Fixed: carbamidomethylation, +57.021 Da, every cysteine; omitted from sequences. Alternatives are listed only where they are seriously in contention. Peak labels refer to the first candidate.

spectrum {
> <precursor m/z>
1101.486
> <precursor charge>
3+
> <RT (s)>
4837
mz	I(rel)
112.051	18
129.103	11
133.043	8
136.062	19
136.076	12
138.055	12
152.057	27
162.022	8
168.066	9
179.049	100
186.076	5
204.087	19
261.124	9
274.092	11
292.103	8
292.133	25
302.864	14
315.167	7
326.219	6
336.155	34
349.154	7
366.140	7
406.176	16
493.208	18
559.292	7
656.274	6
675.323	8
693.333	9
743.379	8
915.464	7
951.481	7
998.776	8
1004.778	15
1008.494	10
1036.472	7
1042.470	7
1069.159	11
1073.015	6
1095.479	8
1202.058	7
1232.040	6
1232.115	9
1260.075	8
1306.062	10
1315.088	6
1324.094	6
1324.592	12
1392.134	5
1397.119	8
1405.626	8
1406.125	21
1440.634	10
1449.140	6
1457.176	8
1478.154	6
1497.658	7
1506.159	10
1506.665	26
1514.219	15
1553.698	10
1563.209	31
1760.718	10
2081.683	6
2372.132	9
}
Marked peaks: 179.049 y1; 292.133 y2; 349.154 y3; 406.176 y4; 493.208 y5; 656.274 y6; 129.103 b2²⁺; 693.333 b6; 559.292 b10²⁺; 743.379 b14²⁺; 915.464 b18²⁺; 1008.494 b20²⁺; 1073.015 b21²⁺; 1202.058 b23²⁺; 1324.094 b25²⁺; 1405.626 b26²⁺; 1449.140 b27²⁺; 1506.159 b29²⁺; 326.219 b3-H3PO4; 204.087 b3-NH3²⁺; 675.323 b6-H2O; 1315.088 b25-H2O²⁺; 1397.119 b26-NH3²⁺; 1440.634 b27-NH3²⁺; 1457.176 b29-H3PO4²⁺; 1497.658 b29-NH3²⁺; 1553.698 b30-H2O²⁺; 1095.479 prec-H2O³⁺; 315.167 int(ATAA); 133.043 Imm-C(cam); 136.076 Imm-Y; 1324.592 b25²⁺ M+1; 1406.125 b26²⁺ M+1; 1506.665 b29²⁺ M+1
Likeliest peptide: KKS[+79.9663]PATPQAKPDGVTATAADEEEDEYSGGLC - highly likely
Formula: C134H213N36O57PS; Theoretical neutral mass: 3301.4334 Da; Protein match: Gamma-soluble NSF attachment protein (NAPG, Q99747); Measured neutral mass: 3301.436 Da

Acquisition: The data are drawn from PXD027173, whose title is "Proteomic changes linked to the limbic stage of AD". Organism(s): Homo sapiens. Sample details: material: brain tissue, entorhinal cortex; clinical group: Alzheimer's disease (Braak stage III-IV); extract: Fe(III)-IMAC phosphopeptide enrichment. The digestion used trypsin. Spectra were recorded on Q Exactive HF using HCD fragmentation.